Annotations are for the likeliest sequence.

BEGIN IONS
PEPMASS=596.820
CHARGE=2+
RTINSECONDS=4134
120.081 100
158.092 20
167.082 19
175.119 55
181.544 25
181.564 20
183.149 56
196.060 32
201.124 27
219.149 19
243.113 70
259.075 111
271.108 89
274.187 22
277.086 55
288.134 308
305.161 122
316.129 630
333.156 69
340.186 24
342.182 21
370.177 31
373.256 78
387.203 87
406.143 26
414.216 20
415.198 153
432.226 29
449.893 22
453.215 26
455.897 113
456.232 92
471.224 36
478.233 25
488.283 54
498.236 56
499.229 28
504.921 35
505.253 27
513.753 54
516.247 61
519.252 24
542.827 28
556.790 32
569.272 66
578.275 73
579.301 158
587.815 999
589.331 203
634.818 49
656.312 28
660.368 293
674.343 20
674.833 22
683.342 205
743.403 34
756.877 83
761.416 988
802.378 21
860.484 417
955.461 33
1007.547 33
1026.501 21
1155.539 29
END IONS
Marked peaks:
120.081 imm(F)
158.092 a1
175.119 y1
201.124 internal VT
274.187 y2
305.161 a2
316.129 b2-NH3
333.156 b2
373.256 y3
414.216 b3-H2O
415.198 b3-NH3
432.226 b3
488.283 y4
516.247 b4-NH3
587.815 precursor-H2O++
589.331 y5
660.368 y6
743.403 y7-H2O
761.416 y7
802.378 b7-H2O
860.484 y8
1007.547 y9
ID: [Carbamidomethyl]-QFVTATDVVR - 45%
Precursor neutral mass: 1191.625 Da

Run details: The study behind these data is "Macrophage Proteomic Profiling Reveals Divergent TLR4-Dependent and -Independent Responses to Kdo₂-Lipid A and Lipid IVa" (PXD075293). The sample was obtained from Mus musculus. The sample: strain: immortalized bone-marrow-derived macrophages (iBMDM); material: cells; genotype: wild type; treatment: Pam3CSK4 priming then transfected Kdo2-lipid A (double stimulation); time: 6 h priming then 24 h transfection. Digestion of the proteins employed trypsin. Instrument and fragmentation method: LTQ Orbitrap Elite, HCD.